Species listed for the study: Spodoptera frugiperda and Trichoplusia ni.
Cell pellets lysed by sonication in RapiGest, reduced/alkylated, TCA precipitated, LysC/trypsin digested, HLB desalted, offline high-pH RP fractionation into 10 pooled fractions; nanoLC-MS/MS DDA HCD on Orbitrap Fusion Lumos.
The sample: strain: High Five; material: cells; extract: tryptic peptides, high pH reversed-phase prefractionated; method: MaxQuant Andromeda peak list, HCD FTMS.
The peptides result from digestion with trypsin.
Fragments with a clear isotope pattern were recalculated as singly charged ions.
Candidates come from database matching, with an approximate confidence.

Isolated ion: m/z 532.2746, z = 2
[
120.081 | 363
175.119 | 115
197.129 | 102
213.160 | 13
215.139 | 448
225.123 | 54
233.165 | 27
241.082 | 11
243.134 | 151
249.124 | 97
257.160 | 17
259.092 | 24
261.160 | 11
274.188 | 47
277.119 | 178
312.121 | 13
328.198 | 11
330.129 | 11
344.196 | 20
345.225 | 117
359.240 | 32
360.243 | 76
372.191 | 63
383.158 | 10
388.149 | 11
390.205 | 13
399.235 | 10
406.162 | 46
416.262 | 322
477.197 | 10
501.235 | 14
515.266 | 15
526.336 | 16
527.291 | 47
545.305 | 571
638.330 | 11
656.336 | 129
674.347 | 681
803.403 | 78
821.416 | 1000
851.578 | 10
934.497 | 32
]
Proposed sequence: ELFEEAAVR
Posterior probability: 0.99
PTMs: none
Formula: C47H74N12O16
Matched intensity: 94%
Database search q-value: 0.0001
Protein's organism: Trichoplusia ni
Observed mass: 1062.535 Da
Peak labels:
[
120.081 | 363 (imm F)
175.119 | 115 (y1)
197.129 | 102 (?)
213.160 | 13 (?)
215.139 | 448 (a2)
225.123 | 54 (b2-H2O)
233.165 | 27 (int. LF-CO)
241.082 | 11 (int. EE-H2O)
243.134 | 151 (b2)
249.124 | 97 (int. FE-CO)
257.160 | 17 (y2-NH3)
259.092 | 24 (int. EE)
261.160 | 11 (int. LF)
274.188 | 47 (y2)
277.119 | 178 (int. FE)
312.121 | 13 (int. EEA-H2O)
328.198 | 11 (y3-NH3)
330.129 | 11 (int. EEA)
344.196 | 20 (?)
345.225 | 117 (y3)
359.240 | 32 (?)
360.243 | 76 (?)
372.191 | 63 (b3-H2O)
383.158 | 10 (?)
388.149 | 11 (int. FEE-H2O)
390.205 | 13 (b3)
399.235 | 10 (y4-NH3)
406.162 | 46 (int. FEE)
416.262 | 322 (y4)
477.197 | 10 (int. FEEA)
501.235 | 14 (b4-H2O)
515.266 | 15 (?)
526.336 | 16 (?)
527.291 | 47 (y5-H2O)
545.305 | 571 (y5)
638.330 | 11 (?)
656.336 | 129 (y6-H2O)
674.347 | 681 (y6)
803.403 | 78 (y7-H2O)
821.416 | 1000 (y7)
851.578 | 10 (?)
934.497 | 32 (y8)
]